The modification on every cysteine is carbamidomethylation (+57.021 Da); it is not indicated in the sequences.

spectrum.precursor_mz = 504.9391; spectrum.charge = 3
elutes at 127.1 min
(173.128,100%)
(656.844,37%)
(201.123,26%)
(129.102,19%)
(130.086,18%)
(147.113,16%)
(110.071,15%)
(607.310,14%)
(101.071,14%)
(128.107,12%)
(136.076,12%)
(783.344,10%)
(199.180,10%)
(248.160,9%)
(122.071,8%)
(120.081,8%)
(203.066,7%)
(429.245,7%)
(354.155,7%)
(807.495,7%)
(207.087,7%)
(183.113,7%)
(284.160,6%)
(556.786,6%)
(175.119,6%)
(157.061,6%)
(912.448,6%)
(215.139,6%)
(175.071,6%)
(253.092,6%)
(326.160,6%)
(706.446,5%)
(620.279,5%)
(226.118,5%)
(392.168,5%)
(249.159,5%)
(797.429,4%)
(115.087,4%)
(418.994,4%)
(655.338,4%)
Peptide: TVVTTVDHQGNITK
Probability: 99%
Alternative assignments: nothing close
Elemental formula: C64H109N19O23 | Theoretical neutral mass: 1511.7944 Da | Matched intensity: 65% | Backbone bonds with an ion: 7 of 13 | Stretches of unproven order: T1-V2, T5-V6, H8-I12
Explained peaks:
imm. Q 101.07
imm. H 110.07
y1-H2O 129.10
y1-NH3 130.09
y1 147.11
a2 173.13
b2-H2O 183.11
b2 201.12
internal IT 215.14
y2 248.16
internal DH 253.09
y10++ 556.79
y11++ 607.31
y12++ 656.84
y7 797.43
y8 912.45

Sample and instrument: The origin of the sample is Brugia malayi. Sample details: material: whole worms; time: adult male; treatment: PNGase F deglycosylation in 18O water; extract: total tryptic peptides (no enrichment). enzyme=trypsin. Note that the instrument was Q Exactive.